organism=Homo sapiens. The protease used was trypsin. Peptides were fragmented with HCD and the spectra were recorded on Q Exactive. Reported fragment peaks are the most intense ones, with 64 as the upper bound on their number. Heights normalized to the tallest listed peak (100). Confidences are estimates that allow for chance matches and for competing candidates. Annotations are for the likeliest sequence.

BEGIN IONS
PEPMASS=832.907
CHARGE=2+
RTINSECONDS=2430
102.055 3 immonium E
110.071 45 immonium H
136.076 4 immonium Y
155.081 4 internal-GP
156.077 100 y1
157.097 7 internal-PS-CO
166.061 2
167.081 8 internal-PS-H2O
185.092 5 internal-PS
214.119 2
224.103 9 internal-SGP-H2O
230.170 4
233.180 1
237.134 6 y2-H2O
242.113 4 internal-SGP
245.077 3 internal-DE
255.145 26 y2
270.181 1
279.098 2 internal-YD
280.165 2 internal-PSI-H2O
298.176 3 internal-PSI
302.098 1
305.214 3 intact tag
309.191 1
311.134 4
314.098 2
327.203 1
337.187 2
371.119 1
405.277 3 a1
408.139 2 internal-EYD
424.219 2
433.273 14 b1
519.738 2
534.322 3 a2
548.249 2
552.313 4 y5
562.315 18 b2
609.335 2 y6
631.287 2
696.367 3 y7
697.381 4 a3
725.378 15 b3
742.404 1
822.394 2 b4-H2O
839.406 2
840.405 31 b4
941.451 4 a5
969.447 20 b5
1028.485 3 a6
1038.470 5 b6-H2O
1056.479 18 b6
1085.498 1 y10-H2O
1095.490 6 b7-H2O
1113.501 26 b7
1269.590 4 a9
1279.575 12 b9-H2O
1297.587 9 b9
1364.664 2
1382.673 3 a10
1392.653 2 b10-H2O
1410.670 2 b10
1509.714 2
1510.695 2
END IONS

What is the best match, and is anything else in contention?
[TMTpro]-QEYDESGPSIVH
P(correct): 0.99
Runners-up: n/a

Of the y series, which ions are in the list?
y1, y2, y5, y6 and y7.